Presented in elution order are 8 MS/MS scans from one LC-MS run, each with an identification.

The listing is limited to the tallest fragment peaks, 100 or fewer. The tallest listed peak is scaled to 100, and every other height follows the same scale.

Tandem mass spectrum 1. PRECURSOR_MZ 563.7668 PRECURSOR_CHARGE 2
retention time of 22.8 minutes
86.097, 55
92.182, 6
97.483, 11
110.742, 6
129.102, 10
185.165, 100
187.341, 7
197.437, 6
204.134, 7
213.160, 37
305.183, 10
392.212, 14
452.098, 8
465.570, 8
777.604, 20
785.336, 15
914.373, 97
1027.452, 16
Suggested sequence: VLEDDYSTGK
Confidence: firm, 99%
Peak annotations:
- immonium L/I, 86.097
- y1-H2O, 129.102
- a2, 185.165
- y2, 204.134
- b2, 213.160
- y3, 305.183
- y4, 392.212
- y7, 785.336
- y8, 914.373
- y9, 1027.452

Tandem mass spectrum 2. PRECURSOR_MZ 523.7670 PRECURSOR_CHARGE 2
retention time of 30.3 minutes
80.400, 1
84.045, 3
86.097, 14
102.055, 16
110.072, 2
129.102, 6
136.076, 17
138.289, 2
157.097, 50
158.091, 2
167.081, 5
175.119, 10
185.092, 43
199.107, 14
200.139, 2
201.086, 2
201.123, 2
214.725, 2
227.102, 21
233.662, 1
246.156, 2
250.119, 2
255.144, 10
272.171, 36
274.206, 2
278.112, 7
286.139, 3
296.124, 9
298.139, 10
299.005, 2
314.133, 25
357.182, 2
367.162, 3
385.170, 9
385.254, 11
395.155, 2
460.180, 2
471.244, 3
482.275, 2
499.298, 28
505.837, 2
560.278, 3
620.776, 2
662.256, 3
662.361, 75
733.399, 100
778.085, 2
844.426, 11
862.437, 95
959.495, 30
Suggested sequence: SPEAYNIPR
Confidence: firm, 99%
Peak annotations:
- immonium E-H2O, 84.045
- immonium L/I, 86.097
- immonium E, 102.055
- immonium Y, 136.076
- a2, 157.097
- y1-NH3, 158.091
- b2-H2O, 167.081
- y1, 175.119
- b2, 185.092
- int. PE-CO, 199.107
- int. EA, 201.086
- int. PE, 227.102
- int. YN-CO, 250.119
- y2-NH3, 255.144
- y2, 272.171
- int. YN, 278.112
- a3, 286.139
- b3-H2O, 296.124
- int. PEA, 298.139
- b3, 314.133
- b4-H2O, 367.162
- b4, 385.170
- y3, 385.254
- y8-H2O^2, 471.244
- y4-NH3, 482.275
- y4, 499.298
- y5, 662.361
- y6, 733.399
- y7-H2O, 844.426
- y7, 862.437
- y8, 959.495

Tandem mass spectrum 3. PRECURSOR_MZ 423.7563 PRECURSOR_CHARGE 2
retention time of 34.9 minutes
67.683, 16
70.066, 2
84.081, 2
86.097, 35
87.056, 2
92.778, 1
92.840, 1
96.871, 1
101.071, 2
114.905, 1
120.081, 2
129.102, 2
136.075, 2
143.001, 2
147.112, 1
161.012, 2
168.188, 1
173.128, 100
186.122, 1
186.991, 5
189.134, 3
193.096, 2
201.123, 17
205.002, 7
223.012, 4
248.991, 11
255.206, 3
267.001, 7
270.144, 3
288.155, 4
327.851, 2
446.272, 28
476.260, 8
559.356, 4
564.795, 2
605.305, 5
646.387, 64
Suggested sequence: SLSLNGKK
Confidence: good, 90%
Peak annotations:
- immonium K-NH3, 84.081
- immonium L/I, 86.097
- immonium N, 87.056
- y1-H2O, 129.102
- y1, 147.112
- a2, 173.128
- int. GK, 186.122
- b2, 201.123
- b3-H2O, 270.144
- b3, 288.155
- y4, 446.272
- y5, 559.356
- y6, 646.387

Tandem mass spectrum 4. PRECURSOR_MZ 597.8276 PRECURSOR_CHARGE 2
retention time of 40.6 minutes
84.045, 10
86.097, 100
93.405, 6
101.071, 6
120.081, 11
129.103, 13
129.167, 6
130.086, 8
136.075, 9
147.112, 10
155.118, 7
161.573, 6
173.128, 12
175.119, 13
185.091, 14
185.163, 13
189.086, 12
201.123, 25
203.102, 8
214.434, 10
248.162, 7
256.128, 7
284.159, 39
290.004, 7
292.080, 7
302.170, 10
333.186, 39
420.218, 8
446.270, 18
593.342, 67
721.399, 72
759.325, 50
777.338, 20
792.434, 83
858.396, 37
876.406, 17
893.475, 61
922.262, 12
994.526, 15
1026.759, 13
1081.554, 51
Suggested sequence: LSTTAQFIASR
Confidence: firm, 99%
Peak annotations:
- immonium Q-NH3, 84.045
- immonium L/I, 86.097
- immonium Q, 101.071
- immonium F, 120.081
- a2, 173.128
- y1, 175.119
- int. TT-H2O, 185.091
- int. ST, 189.086
- b2, 201.123
- int. TT, 203.102
- b3-H2O, 284.159
- b3, 302.170
- y3, 333.186
- y4, 446.270
- y5, 593.342
- y6, 721.399
- y7, 792.434
- y8, 893.475
- y9, 994.526
- y10, 1081.554

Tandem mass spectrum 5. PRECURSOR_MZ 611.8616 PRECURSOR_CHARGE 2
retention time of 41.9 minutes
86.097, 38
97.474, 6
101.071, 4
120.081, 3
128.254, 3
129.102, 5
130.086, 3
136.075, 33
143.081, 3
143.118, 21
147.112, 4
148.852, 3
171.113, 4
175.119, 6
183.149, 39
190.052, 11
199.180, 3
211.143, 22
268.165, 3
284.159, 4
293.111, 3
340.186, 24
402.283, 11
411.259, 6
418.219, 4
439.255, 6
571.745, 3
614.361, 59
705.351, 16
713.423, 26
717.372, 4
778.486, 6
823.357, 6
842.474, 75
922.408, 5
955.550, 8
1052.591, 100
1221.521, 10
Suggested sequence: GIPIEVPDKVR
Confidence: firm, 99%
Peak annotations:
- immonium L/I, 86.097
- a2, 143.118
- b2, 171.113
- y1, 175.119
- int. IP-CO, 183.149
- int. IP, 211.143
- b3, 268.165
- int. PIE, 340.186
- y3, 402.283
- int. PIEV, 439.255
- y5, 614.361
- y6, 713.423
- y7, 842.474
- y8, 955.550
- y9, 1052.591

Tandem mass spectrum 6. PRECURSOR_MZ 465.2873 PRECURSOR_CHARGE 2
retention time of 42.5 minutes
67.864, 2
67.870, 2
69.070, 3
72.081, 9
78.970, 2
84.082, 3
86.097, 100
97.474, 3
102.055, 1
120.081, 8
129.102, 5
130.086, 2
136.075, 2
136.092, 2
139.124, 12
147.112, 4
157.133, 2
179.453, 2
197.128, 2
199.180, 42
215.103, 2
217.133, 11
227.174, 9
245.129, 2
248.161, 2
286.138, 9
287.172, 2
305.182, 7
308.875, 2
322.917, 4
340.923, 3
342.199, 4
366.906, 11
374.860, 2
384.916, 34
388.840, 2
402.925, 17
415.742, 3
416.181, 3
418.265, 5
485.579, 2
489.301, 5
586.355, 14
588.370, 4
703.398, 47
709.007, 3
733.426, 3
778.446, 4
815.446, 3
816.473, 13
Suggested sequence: IIDVALGTK
Confidence: firm, 99%
Peak annotations:
- immonium V, 72.081
- immonium K-NH3, 84.082
- immonium L/I, 86.097
- y1-H2O, 129.102
- y1-NH3, 130.086
- y1, 147.112
- a2, 199.180
- int. DV, 215.103
- b2, 227.174
- y2, 248.161
- int. DVA, 286.138
- y3-H2O, 287.172
- y3, 305.182
- b3, 342.199
- y4, 418.265
- y5, 489.301
- y6, 588.370
- y7, 703.398
- y8, 816.473

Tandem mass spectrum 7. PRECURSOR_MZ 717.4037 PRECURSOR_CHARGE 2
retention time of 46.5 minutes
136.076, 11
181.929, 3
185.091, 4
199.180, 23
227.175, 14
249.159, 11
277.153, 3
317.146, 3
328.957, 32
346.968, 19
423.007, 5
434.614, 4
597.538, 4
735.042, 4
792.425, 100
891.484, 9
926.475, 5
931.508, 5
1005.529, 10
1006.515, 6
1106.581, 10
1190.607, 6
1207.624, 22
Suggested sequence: LLTTNVPYNATVK
Confidence: good, 90%
Peak annotations:
- immonium Y, 136.076
- a2, 199.180
- b2, 227.175
- int. TTN, 317.146
- y7, 792.425
- y8, 891.484
- y9, 1005.529
- y10, 1106.581
- y11-NH3, 1190.607
- y11, 1207.624

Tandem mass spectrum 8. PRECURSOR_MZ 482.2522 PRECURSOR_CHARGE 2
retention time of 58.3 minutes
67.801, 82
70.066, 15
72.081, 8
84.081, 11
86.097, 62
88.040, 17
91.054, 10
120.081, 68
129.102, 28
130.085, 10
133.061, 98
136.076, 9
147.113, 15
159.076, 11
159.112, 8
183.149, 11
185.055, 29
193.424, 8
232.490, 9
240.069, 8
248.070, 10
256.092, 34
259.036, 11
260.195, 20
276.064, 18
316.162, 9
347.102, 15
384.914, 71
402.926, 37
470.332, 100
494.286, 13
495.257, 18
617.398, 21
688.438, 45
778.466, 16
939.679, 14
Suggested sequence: DC[Carbamidomethyl]AFPILK
Confidence: firm, 99%
Peak annotations:
- immonium P, 70.066
- immonium K-NH3, 84.081
- immonium L/I, 86.097
- a1, 88.040
- immonium F, 120.081
- y1-H2O, 129.102
- y1-NH3, 130.085
- y1, 147.113
- a2, 248.070
- y2, 260.195
- b2, 276.064
- int. AFP, 316.162
- b3, 347.102
- y4, 470.332
- y5, 617.398
- y6, 688.438

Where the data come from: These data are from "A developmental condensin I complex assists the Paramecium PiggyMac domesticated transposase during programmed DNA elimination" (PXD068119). Taxonomy: Paramecium tetraurelia. The study asks how the Paramecium PiggyMac (Pgm) domesticated transposase and its PgmL partners are targeted during programmed DNA elimination. Proximity labelling proteomes of Pgm and PgmL4a revealed condensin I subunits, and immunoprecipitations of a developmental condensin tested its physical links to the cleavage machinery. Peptides were produced with trypsin as the protease. MS instrument: timsTOF Pro 2.